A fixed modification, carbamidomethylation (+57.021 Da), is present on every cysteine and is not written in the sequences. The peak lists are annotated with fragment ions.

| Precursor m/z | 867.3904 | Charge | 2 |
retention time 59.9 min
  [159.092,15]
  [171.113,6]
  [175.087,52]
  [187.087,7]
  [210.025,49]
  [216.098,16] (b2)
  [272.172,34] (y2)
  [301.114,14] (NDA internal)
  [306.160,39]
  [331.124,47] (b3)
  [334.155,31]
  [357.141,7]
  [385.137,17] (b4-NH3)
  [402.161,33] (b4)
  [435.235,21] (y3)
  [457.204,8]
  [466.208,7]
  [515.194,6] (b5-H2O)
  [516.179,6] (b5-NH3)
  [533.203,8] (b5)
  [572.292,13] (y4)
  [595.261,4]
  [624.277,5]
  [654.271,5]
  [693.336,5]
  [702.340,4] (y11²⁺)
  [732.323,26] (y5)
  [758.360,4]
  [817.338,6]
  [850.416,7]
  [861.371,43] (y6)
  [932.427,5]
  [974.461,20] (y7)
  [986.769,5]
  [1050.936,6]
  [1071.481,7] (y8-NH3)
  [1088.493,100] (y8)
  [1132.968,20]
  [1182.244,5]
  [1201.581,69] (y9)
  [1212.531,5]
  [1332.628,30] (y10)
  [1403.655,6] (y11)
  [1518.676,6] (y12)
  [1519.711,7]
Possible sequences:
- TNDAMINIECHYPR (prob. 99%)
Chemical formula: C72H112N22O24S2; Theoretical neutral mass: 1732.7661 Da; Matched intensity: 63%; Cleavages seen: 11 of 13; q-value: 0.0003; Protein match: Zona pellucida sperm-binding protein 3 (LOC100380781, A0A1S3KPB9); Position in protein: 188-201; Taxon: Salmo salar; Measured neutral mass: 1732.766 Da; Residues the ladder does not order: T1-N2, P13-R14

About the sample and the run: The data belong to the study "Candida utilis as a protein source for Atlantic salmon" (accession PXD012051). Sampled organism(s): Salmo salar. Atlantic salmon were fed a fishmeal control diet or diets with soybean meal and/or Candida utilis yeast to study distal intestine responses and plasma proteome changes. Plasma from four fish per diet (fishmeal, soybean meal, soybean meal plus 200 g/kg C. utilis, fishmeal plus 200 g/kg C. utilis) was sampled after 30 days of feeding and analysed by label-free proteomics. Sample details: material: blood plasma. The digest was prepared with trypsin. For these measurements the instrument was Q Exactive.